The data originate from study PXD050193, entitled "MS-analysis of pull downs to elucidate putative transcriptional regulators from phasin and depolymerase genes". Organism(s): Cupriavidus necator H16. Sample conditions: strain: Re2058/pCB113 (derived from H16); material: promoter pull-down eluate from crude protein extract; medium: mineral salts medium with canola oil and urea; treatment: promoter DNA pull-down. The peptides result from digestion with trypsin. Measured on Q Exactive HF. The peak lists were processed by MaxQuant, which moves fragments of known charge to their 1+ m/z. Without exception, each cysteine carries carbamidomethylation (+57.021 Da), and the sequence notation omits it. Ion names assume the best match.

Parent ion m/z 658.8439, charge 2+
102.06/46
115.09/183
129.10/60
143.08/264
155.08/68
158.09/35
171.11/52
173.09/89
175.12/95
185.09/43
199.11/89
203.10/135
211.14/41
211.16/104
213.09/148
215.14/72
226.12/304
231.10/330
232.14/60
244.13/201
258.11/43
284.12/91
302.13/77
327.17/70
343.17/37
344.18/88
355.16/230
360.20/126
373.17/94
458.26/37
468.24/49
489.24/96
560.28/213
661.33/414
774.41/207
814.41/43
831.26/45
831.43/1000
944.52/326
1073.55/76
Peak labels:
175.12,y1
232.14,y2
360.20,y3
489.24,y4
560.28,y5
661.33,y6
774.41,y7
831.43,y8
944.52,y9
1073.55,y10
143.08,b2
244.13,b3
373.17,b4
158.09,y1-17
343.17,y3-17
814.41,y8-17
226.12,b3-18
355.16,b4-18
468.24,b5-18
115.09,a2
155.08,int(AT-18)
171.11,int(LG)
173.09,int(AT)
203.10,int(TE-28)
213.09,int(TE-18)
215.14,int(LT)
231.10,int(TE)
258.11,int(EQ)
284.12,int(ATE-18)
302.13,int(ATE)
344.18,int(TEL)
102.06,Imm-E
Candidate: AATELGLTAEQGR [99%]
Mods: none
Chemical formula: C54H93N17O21
Theoretical neutral mass: 1315.6732 Da
Bond coverage: 11 of 12
Species: Cupriavidus necator
Observed mass: 1315.673 Da